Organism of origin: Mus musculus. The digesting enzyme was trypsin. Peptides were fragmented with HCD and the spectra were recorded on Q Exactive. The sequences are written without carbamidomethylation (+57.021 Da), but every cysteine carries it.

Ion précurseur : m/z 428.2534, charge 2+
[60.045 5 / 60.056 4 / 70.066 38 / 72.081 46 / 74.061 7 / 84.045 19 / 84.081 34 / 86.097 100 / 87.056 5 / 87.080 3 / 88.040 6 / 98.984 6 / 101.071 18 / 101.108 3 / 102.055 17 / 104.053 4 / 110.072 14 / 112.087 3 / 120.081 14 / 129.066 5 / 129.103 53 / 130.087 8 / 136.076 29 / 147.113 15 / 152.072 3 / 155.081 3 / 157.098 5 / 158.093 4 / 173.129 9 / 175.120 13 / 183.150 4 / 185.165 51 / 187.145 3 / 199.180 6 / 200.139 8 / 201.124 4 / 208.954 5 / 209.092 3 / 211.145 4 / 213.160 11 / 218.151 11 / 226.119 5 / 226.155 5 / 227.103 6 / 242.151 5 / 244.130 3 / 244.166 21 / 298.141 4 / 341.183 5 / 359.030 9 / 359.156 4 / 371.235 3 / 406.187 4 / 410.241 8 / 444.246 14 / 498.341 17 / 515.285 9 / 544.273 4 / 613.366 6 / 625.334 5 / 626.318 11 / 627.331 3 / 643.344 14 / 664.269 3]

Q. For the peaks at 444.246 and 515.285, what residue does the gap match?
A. Difference 71.039, in line with alanine (A) (residue mass 71.037).

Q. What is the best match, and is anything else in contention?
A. VIQAPEAK (0.99)

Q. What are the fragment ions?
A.
P immonium	70.066
V immonium	72.081
E-18 immonium	84.045
K-17 immonium	84.081
L/I immonium	86.097
Q immonium	101.071
K immonium	101.108
E immonium	102.055
y1-18	129.103
y1-17	130.087
y1	147.113
a2	185.165
y2-18	200.139
y2-17	201.124
internal PE-18	209.092
b2	213.160
y2	218.151
internal PE	227.103
internal IQ	242.151
internal APE	298.141
internal IQAP	410.241
y4	444.246
y5	515.285
y6-18	625.334
y6-17	626.318
y6	643.344

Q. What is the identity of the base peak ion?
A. m/z 86.097, ion L/I immonium, the immonium ion of leucine or isoleucine.

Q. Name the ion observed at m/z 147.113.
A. Ion y1 is the peak at m/z 147.113: the last residue (K), charge 1+.